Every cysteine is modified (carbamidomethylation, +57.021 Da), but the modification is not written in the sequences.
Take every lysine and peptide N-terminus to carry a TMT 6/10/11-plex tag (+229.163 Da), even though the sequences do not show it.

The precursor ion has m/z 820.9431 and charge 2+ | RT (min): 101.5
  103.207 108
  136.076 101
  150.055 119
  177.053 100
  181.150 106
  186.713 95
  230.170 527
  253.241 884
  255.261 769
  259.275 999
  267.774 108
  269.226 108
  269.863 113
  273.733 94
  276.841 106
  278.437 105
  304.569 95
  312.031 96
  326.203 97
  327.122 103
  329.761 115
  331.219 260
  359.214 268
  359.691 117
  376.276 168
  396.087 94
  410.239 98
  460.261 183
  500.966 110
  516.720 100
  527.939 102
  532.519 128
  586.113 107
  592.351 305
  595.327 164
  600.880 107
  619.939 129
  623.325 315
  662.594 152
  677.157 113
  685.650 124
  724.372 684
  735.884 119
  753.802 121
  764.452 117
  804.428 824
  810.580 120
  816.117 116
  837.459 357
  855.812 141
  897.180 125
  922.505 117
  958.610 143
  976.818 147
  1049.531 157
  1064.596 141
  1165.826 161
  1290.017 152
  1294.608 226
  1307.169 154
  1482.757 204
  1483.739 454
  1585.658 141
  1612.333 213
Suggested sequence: ETYTLPDSEK 0.99
Modifications: only the fixed ones
Theoretical neutral mass: 1639.8711 Da
Explained intensity: 33%
Backbone bonds with an ion: 7 of 9
Source protein: Uncharacterized protein (MGAL_10B081404, A0A8B6EUJ0)
Organism: Mytilus galloprovincialis
Measured neutral mass: 1639.872 Da
Matched peaks: y1 (376.276), y3 (592.351), y5 (804.428), b1 (359.214), b2 (460.261), b3 (623.325), b4 (724.372), b5 (837.459), b7 (1049.531), a1 (331.219), a3 (595.327), immonium Y (136.076), intact tag (230.170)

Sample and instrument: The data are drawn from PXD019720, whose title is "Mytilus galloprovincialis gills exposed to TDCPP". Origin (species): Mytilus galloprovincialis. Sample details: run type: fraction series; material: gills; mixed conditions: control, solvent control (acetone) and TDCPP 10 µg/L at 7 and 28 days; extract: high pH reversed-phase peptide fraction; fraction: fraction 2. Digestion of the proteins employed trypsin. These spectra were measured on LTQ Orbitrap Elite.